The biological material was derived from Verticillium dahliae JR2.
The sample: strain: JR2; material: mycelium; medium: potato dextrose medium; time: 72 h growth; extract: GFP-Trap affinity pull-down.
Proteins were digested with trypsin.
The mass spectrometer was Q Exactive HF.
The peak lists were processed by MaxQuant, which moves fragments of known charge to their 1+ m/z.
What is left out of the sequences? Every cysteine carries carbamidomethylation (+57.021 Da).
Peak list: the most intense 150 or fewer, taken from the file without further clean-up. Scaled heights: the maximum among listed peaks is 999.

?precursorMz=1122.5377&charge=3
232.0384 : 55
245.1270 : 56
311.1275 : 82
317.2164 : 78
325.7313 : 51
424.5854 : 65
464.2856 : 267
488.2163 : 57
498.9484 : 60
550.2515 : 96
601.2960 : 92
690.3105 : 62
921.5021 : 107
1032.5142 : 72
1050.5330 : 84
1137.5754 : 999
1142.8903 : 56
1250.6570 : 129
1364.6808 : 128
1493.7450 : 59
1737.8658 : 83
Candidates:
- AYSLDSSFLSAIEEDPFENLSETQDLFVAK, 90%
Mods: none; Chemical formula: C151H225N33O54; Error: +1.1 ppm; Matched intensity: 74%; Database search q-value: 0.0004; Precursor neutral mass: 3364.591 Da; Order not fixed by the main ion series: A1-D5, S6-D15, P16-F17, E18-N19, S21-E22, T23-L26, V28-K30
Annotated peaks: 245.1270 [PF internal], 317.2164 [y3], 464.2856 [y4], 488.2163 [PFEN internal], 550.2515 [b5], 601.2960 [PFENL internal], 921.5021 [y8], 1137.5754 [y10], 1250.6570 [y11], 1493.7450 [y13], 1737.8658 [y15]